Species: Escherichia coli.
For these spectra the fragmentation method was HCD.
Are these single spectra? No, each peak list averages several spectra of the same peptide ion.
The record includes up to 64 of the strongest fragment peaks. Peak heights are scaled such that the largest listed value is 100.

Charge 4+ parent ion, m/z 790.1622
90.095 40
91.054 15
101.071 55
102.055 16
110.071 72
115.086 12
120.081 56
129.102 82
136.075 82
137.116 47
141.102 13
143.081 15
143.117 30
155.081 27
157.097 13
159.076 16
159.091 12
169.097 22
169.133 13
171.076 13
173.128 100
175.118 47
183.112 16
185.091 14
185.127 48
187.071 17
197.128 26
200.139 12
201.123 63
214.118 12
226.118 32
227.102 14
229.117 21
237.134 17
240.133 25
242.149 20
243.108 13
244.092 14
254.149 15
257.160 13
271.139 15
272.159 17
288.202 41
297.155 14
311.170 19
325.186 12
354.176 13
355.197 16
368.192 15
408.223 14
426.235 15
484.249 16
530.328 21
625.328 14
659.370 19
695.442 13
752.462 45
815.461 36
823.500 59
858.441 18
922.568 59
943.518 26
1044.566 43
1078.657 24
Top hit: SLATAAGAVAGGVAGQGVQSAM(+15.99)NKTQGVELEIR
ID confidence: very likely, 90%
Backbone bonds with an ion: 9 of 32
Order not fixed by the main ion series: S1-L2, T4-K24, G27-V28, L30-E31
Annotated peaks:
ion	m/z
y(1)	175.118
y(2)	288.202
y(4)	530.328
y(5)	659.370
y(7)	815.461
y(8)	943.518
y(9)	1044.566
b(2)	201.123
b(3)	272.159
b(2)-H2O	183.112
b(3)-H2O	254.149
b(4)-H2O	355.197
b(5)-H2O	426.235
b(8)-H2O	625.328
a(2)	173.128
internal GGV	214.118
internal AVA	242.149
internal GQG	243.108
internal AAGA	271.139
immonium Q	101.071
immonium E	102.055